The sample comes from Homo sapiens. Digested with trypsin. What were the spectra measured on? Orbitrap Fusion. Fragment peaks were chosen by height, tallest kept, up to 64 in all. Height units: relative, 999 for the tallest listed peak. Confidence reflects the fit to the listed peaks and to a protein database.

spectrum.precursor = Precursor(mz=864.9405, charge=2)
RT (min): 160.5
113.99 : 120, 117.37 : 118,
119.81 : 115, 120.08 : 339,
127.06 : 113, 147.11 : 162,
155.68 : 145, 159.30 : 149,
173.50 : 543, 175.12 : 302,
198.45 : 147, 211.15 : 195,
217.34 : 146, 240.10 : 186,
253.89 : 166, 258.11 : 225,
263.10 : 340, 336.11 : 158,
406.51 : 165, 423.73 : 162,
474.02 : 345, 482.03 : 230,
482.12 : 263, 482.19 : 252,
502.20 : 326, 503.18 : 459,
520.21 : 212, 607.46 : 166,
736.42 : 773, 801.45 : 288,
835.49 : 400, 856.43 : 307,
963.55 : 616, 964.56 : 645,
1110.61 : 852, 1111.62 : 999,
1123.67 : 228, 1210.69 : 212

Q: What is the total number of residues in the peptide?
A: It has 15 residues.

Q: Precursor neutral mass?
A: 1727.866 Da. Working: subtract the proton mass 1.00728 from the m/z, then multiply by 2.

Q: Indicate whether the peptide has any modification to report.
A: No modifications to list.

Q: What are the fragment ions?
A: y1 = 175.12 | y6 = 736.42 | y7 = 835.49 | y9 = 963.55 | y10 = 1110.61 | b2 = 258.11 | b4 = 520.21 | b2-18 = 240.10 | b4-18 = 502.20 | b4-17 = 503.18 | parent-17^2 = 856.43 | internal-FD = 263.10 | immonium F = 120.08 | y9 iso1 = 964.56 | y10 iso1 = 1111.62

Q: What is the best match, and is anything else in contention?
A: QEFDVFGAVPFFAVR - secure, 99%

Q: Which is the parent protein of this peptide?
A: BMP-2-inducible protein kinase (BMP2K, Q9NSY1), residues 853 to 867.

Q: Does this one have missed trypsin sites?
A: It has none.

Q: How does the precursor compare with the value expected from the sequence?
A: A theoretical m/z of 864.9408 puts the error at -0.4 ppm.